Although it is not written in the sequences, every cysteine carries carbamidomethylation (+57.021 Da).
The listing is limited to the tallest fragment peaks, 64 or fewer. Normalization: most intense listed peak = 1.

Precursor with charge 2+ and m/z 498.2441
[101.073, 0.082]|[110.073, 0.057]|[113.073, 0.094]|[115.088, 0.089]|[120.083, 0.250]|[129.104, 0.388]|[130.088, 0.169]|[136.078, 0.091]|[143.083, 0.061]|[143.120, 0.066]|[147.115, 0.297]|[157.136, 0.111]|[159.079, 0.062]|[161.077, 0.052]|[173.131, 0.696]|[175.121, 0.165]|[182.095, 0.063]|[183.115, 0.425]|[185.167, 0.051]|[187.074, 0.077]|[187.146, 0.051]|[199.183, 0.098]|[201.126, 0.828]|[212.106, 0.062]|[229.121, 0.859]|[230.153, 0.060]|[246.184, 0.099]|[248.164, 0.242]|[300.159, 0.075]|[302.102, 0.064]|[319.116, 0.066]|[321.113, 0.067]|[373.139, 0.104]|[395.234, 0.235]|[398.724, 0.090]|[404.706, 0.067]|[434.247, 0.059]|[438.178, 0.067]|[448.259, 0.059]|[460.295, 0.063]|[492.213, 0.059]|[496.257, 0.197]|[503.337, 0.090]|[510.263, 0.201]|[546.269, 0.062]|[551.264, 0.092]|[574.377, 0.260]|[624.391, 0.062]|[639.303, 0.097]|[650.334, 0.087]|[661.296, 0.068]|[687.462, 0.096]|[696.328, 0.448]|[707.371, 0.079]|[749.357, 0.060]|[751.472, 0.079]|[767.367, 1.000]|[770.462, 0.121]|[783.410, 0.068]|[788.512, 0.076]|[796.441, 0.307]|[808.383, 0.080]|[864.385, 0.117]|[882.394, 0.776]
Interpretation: LDAGEDFTK
ID confidence: 99%
Close rivals: none in contention
Modifications: none; Chemical formula: C43H66N10O17; Calculated mass: 994.4607 Da; Explained intensity: 57%; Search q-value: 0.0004; Protein's organism: Carnobacterium divergens; Order not fixed by the main ion series: none
Peak identities: y1 at 147.115, y2 at 248.164, y3 at 395.234, y4 at 510.263, y5 at 639.303, y6 at 696.328, y7 at 767.367, y8 at 882.394, b2 at 229.121, b3 at 300.159, y1-H2O at 129.104, y1-NH3 at 130.088, y2-H2O at 230.153, y7-H2O at 749.357, y8-H2O at 864.385, a2 at 201.126, internal-DA-CO at 159.079, internal-DA at 187.074, internal-GED at 302.102, internal-DAGE at 373.139, F immonium at 120.083

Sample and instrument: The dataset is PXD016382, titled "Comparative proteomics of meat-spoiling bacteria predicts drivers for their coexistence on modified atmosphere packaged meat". Recorded for this sample: material: bacterial cells; medium: meat simulation medium; time: exponential growth phase. Proteins were digested with trypsin. Data were collected with HCD fragmentation on Q Exactive HF-X.